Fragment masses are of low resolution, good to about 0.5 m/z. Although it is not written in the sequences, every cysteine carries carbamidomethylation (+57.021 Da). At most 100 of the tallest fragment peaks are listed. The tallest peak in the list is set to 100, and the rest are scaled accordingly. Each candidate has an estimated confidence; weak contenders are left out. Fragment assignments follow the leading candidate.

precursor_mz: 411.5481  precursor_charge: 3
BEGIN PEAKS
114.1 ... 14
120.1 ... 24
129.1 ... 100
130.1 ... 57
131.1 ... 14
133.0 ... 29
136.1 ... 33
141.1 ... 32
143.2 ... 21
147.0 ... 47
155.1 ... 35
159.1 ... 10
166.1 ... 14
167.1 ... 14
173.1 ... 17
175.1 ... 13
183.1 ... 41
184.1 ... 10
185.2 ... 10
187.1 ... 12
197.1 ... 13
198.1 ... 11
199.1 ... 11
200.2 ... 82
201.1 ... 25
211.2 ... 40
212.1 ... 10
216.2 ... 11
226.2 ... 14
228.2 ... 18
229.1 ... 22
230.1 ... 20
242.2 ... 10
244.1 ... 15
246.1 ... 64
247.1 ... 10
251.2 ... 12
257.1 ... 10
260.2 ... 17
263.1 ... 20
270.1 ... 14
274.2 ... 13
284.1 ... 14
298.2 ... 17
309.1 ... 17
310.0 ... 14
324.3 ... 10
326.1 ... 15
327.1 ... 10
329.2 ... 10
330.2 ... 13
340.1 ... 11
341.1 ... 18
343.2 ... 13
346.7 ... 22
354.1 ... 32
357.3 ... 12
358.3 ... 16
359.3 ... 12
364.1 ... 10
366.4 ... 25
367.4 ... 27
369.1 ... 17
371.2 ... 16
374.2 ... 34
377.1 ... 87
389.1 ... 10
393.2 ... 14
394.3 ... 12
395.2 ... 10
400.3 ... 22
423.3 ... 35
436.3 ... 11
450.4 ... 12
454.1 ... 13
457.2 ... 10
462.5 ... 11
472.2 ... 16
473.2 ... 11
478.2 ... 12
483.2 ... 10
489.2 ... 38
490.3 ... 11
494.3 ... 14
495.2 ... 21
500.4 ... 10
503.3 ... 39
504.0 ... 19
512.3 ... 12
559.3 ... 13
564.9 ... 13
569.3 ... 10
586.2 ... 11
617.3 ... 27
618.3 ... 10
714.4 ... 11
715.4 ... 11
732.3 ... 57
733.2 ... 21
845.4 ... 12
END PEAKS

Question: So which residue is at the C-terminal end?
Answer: Lysine, K.

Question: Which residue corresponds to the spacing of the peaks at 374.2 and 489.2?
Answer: A difference of 115.0 is observed; it matches aspartate (D), residue mass 115.0.

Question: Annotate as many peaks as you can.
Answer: y1 +K (147.0), y2 +L (260.2), y3 +N (374.2), y4 +D (489.2), y5 +K (617.3), y6 +D (732.3), y7 +I (845.4), y7^2 (423.3), y8^2 +C (503.3), y1-H2O (129.1), y4-NH3 (472.2), b4-H2O (483.2), a2 (200.2), y5^2 or b5^2 (309.1), y4 iso1 (490.3), y5 iso1 (618.3), y6 iso1 (733.2)

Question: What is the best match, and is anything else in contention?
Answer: {"NICIDKDNLK": "99%"}

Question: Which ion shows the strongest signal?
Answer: Ion y1-H2O is the peak at m/z 129.1: the last residue (K), charge 1+ after loss of water.

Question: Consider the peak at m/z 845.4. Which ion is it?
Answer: The peak at m/z 845.4 is y7: the last 7 residues (IDKDNLK), charge 1+.

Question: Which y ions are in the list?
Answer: y1, y2, y3, y4, y5, y6, y7 and y8.